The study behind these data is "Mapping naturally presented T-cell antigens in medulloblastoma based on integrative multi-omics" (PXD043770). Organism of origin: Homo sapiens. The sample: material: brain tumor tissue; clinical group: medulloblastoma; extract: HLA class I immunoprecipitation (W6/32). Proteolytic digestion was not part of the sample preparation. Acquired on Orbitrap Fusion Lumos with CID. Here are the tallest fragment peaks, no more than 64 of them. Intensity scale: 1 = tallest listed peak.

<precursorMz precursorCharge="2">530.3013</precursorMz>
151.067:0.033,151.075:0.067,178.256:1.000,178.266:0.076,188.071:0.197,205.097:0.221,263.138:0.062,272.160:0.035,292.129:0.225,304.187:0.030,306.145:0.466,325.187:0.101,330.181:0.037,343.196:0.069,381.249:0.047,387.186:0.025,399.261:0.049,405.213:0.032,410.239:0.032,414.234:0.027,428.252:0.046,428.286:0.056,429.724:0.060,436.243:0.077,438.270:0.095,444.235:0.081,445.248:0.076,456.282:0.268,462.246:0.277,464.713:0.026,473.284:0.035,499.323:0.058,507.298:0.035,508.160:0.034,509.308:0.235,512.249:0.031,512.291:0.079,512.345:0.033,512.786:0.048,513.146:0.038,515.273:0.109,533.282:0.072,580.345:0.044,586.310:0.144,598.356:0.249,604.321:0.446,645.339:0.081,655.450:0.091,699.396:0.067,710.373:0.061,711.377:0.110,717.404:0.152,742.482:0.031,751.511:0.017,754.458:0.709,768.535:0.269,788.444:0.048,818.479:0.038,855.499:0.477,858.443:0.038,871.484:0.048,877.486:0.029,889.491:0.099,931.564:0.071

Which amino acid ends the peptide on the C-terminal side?
It is tryptophan (W).

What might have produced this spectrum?
AVTALAARTW
Chance of being right: 99%
Alternatives: none found

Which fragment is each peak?
754.458 b8, 855.499 b9, 306.145 y2, 604.321 y5, 462.246 y3, 456.282 b5, 598.356 b7, 509.308 b6-H2O, 205.097 y1, 717.404 y6, 586.310 y5-H2O, 515.273 y4-H2O, 325.187 b4-H2O, 889.491 y8, 438.270 b5-H2O, 444.235 y3-H2O, 436.243 y8-H2O++, 445.248 y8++, 533.282 y4, 343.196 b4, 699.396 y6-H2O, 428.286 a5, 871.484 y8-H2O, 788.444 y7, 428.252 b9++, 580.345 b7-H2O, 272.160 b3